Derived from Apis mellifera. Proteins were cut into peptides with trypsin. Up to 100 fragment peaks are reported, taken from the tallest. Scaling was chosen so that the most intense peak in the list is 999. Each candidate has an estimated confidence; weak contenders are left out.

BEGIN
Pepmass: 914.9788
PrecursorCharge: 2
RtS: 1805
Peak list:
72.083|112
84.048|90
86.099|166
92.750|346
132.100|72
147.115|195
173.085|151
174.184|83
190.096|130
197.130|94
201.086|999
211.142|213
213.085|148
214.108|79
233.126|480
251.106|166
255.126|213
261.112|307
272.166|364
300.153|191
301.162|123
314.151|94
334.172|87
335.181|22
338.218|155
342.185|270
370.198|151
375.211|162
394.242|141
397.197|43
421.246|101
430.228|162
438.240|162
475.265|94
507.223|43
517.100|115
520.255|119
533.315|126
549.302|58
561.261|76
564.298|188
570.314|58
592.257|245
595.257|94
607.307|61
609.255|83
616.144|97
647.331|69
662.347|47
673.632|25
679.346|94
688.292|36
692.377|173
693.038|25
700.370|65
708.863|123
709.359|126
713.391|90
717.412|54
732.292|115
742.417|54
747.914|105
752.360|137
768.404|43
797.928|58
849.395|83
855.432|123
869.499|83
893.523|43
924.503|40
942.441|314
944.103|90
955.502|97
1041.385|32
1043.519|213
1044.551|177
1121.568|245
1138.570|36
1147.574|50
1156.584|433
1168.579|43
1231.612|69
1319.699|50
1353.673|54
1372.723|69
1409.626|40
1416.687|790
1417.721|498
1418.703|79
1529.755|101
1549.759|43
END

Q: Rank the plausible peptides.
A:
* AEVLPYLTSYQELFR	very strong, 99%

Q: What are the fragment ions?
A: 72.083 [Imm-V], 173.085 [a2], 201.086 [b2], 272.166 [a3], 300.153 [b3], 564.298 [y4], 692.377 [y5], 700.370 [y11-NH3^2+], 708.863 [y11^2+], 709.359 [y11^2+ iso1], 768.404 [b7-H2O], 855.432 [y6], 869.499 [b8-H2O], 942.441 [y7], 1043.519 [y8], 1138.570 [y9-H2O], 1156.584 [y9], 1319.699 [y10], 1416.687 [y11], 1529.755 [y12]

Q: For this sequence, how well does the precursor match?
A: Theory gives m/z 914.9776; the error is then +1.3 ppm.

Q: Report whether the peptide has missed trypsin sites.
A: No, none.